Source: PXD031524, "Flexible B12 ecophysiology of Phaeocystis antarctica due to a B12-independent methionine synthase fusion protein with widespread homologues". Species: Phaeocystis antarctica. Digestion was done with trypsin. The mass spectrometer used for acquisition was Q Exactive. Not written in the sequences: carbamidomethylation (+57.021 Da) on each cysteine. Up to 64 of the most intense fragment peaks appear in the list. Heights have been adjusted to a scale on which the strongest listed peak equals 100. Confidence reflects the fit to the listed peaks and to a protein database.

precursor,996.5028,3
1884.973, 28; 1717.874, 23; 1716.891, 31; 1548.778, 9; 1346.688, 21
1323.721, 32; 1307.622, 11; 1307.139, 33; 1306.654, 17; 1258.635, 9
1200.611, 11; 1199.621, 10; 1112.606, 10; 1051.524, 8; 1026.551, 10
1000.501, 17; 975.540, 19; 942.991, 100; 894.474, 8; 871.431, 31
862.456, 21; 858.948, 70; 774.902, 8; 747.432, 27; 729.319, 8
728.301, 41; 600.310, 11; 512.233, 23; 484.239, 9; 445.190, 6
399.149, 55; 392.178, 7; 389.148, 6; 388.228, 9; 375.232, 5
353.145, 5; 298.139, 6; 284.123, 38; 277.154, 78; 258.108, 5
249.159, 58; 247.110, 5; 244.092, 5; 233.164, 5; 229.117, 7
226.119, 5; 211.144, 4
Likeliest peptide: IYVPADDLTDPAPATTFSHLDATTVLSR
How sure: 0.99
Next best: n/a
Modifications: none; Molecular formula: C133H207N33O45; Precursor mass error: -1.9 ppm; Matched intensity: 76%; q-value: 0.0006; Source protein: ATP synthase subunit beta (PANT1444_LOCUS20575, A0A7S0I4T9)
Peak assignments: 375.232 is y3, 747.432 is y7, 862.456 is y8, 975.540 is y9, 1112.606 is y10, 1199.621 is y11, 1346.688 is y12, 1548.778 is y14, 774.902 is y14++, 1716.891 is y16, 858.948 is y16++, 894.474 is y17++, 1884.973 is y18, 942.991 is y18++, 1000.501 is y19++, 1306.654 is y25++, 871.431 is y25+++, 277.154 is b2, 1307.139 is b25++, 249.159 is a2, 229.117 is int(DL), 284.123 is int(PAD), 399.149 is int(PADD), 445.190 is int(DDLT), 512.233 is int(PADDL)